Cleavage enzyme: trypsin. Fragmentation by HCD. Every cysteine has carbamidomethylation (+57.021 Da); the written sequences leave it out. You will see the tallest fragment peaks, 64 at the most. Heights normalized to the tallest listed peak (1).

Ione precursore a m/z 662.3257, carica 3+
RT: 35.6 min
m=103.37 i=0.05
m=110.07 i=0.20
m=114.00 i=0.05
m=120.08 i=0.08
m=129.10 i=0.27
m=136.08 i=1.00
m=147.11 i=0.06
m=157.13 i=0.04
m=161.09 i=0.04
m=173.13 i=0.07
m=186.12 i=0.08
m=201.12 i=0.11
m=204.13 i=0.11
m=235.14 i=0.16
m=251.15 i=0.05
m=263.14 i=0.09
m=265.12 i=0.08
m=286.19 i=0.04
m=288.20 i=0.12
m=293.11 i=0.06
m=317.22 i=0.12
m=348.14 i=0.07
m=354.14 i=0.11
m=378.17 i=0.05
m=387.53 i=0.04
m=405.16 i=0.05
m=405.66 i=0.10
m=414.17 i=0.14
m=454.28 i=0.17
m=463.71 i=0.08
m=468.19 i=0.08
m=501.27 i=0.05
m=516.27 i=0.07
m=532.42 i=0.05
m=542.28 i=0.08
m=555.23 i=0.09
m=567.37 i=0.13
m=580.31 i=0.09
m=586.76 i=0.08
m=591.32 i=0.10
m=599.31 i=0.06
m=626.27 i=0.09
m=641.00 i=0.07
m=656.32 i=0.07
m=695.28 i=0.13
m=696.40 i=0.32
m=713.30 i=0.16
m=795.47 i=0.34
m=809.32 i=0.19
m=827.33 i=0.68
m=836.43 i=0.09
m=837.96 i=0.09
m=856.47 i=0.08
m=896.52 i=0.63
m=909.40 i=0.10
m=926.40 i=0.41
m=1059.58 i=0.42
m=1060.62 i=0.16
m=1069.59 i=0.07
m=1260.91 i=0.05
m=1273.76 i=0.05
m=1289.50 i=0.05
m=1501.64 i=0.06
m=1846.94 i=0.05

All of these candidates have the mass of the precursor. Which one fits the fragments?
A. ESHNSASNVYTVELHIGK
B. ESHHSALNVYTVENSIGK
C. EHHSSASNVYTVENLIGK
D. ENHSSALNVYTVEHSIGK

Final answer: A, ESHNSASNVYTVELHIGK. Matched b and y ions per candidate: 17 for A, 4 for B, 3 for C and 6 for D.

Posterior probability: 99%
Peak labels: 110.07 imm H; 129.10 y1-H2O; 136.08 imm Y; 147.11 y1; 173.13 internal-TV-CO; 186.12 y2-H2O; 201.12 internal-TV; 204.13 y2; 235.14 internal-VY-CO; 251.15 internal-LH; 263.14 internal-VY; 265.12 internal-YT; 317.22 y3; 348.14 b7-H2O^2+; 354.14 b3; 405.16 b8-H2O^2+; 405.66 b8-NH3^2+; 414.17 b8^2+; 454.28 y4; 463.71 b9^2+; 468.19 b4; 555.23 b5; 567.37 y5; 586.76 b11-H2O^2+; 626.27 b6; 656.32 parent-H2O^3+; 695.28 b7-H2O; 696.40 y6; 795.47 y7; 809.32 b8-H2O; 827.33 b8; 896.52 y8; 926.40 b9; 1059.58 y9